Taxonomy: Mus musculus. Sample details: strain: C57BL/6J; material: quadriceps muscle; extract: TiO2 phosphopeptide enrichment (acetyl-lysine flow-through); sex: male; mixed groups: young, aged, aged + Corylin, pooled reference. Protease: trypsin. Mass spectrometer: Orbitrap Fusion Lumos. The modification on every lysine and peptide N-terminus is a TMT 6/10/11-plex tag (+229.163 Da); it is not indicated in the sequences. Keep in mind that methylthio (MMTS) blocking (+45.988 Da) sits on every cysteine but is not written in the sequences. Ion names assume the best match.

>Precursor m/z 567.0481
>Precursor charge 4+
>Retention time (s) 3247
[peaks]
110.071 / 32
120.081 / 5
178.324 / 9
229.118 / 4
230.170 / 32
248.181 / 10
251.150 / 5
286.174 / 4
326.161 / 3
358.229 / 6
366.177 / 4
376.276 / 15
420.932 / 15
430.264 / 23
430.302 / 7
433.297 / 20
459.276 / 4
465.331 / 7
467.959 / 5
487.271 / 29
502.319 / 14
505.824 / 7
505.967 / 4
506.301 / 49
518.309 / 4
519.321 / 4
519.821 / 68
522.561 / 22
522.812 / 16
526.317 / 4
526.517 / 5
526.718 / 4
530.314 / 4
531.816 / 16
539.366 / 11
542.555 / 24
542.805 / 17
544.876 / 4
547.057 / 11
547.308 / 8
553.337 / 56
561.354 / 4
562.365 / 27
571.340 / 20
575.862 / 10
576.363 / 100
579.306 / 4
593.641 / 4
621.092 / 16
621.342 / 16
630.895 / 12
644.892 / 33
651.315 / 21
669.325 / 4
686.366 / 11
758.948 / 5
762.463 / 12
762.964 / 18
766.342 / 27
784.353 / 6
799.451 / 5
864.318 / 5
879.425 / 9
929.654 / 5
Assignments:
376.276  y1
433.297  y2
864.318  y5
593.641  y11(3+)
358.229  b1
487.271  b2
519.821  b5(2+)
576.363  b6(2+)
644.892  b7(2+)
430.264  b7(3+)
467.959  b8(3+)
758.948  b9(2+)
506.301  b9(3+)
502.319  y3-98
651.315  y4-98
326.161  y4-98(2+)
766.342  y5-98
879.425  y6-98
459.276  a2
542.555  precursor-98(4+)
229.118  internal LD
251.150  internal IH
366.177  internal HLD
110.071  H immonium
230.170  whole tag
542.805  precursor-98(4+) 13C
Proposed sequence: QEPPKIHLDCS[+79.9663]GK, almost certain
PTMs: phosphorylation on S11 | Molecular formula: C87[13C]12H165N21[15N]3O29PS2 | Calculated mass: 2264.1667 Da | Matched intensity: 58% | Protein match: Myosin-binding protein C, fast-type (Mybpc2, Q5XKE0) | Position in protein: 531-543 | Organism: Mus musculus | Order taken from the database: P3-K5, C10-S11